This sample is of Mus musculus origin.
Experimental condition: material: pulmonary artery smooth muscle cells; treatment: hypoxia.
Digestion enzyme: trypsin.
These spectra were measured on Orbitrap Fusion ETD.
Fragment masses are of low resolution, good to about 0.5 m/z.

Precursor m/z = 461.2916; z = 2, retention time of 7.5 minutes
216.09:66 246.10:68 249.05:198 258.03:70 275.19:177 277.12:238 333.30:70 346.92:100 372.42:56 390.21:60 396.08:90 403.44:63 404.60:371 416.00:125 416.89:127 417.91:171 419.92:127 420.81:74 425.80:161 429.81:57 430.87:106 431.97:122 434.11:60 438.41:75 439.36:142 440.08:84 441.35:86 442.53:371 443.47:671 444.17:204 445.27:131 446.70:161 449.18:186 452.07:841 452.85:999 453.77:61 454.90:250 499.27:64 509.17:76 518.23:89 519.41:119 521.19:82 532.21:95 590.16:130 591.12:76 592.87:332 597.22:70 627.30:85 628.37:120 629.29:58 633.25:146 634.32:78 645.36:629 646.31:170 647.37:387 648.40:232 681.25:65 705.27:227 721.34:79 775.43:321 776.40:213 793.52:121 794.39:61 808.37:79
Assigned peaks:
- 275.19: y2
- 532.21: y4
- 645.36: y5
- 808.37: y6
- 404.60: y6²⁺
- 277.12: b2
- 390.21: b3
- 518.23: b4
- 647.37: b5
- 775.43: b6
- 628.37: y5-NH3
- 249.05: a2
- 452.07: precursor-H2O²⁺
- 646.31: y5+i
Possible peptides:
  IYIKEKK	0.99
Modifications: none | Molecular formula: C44H76N10O11 | Theoretical neutral mass: 920.5695 Da | Mass error: -0.9 ppm | Bonds covered: 6 of 6 | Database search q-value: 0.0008 | From protein: Sequestosome-1 (Sqstm1, Q64337) | Protein's organism: Mus musculus | Observed mass: 920.569 Da | Residues the ladder does not order: none